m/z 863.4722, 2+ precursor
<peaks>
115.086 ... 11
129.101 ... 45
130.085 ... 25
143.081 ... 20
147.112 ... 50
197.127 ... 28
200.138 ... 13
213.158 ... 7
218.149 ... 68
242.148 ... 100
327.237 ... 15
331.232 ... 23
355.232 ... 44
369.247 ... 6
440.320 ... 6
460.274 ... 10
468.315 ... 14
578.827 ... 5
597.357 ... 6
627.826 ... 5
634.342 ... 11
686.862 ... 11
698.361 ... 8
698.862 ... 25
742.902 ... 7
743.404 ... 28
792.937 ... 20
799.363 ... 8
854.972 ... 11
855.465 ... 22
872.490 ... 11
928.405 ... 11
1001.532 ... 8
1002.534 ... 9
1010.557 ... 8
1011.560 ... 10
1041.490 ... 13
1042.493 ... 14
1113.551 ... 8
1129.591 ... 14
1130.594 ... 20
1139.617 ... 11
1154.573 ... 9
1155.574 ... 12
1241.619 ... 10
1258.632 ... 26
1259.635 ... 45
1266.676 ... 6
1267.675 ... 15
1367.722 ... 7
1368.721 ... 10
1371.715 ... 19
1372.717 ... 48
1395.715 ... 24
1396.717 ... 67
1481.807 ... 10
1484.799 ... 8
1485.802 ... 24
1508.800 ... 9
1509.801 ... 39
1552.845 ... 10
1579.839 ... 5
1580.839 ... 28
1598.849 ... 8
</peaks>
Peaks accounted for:
147.112 → y1 +K
218.149 → y2 +A
331.232 → y3 +I
460.274 → y4 +E
872.490 → y7 +RQQ
1001.532 → y8 +E
1129.591 → y9 +Q
1258.632 → y10 +E
1371.715 → y11 +L
1484.799 → y12 +L
742.902 → y12²⁺
143.081 → b2 +AA
242.148 → b3 +V
355.232 → b4 +L
468.315 → b5 +L
597.357 → b6 +E
1010.557 → b9 +QER
1266.676 → b11 +QQ
1395.715 → b12 +E
698.361 → b12²⁺
1508.800 → b13 +I
1579.839 → b14 +A
129.101 → y1-H2O
130.085 → y1-NH3
200.138 → y2-H2O
855.465 → y7-NH3
115.086 → a2
327.237 → a4
440.320 → a5
1367.722 → a12
213.158 → int. VL
1002.534 → y8 13C
1011.560 → b9 13C
1368.721 → a12 13C
Putative IDs:
* AAVLLEQERQQEIAK, 0.99
Formula: C74H128N22O25; Error: -7.1 ppm; Backbone bonds with an ion: 12 of 14; Protein: Splicing factor 3B subunit 2 (SF3B2, Q13435); Protein's organism: Homo sapiens; Order not shown by the fragments: none

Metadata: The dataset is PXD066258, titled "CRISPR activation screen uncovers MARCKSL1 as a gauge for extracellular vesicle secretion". The sample is from Homo sapiens. Protease: trypsin. Fragment ions were generated by HCD.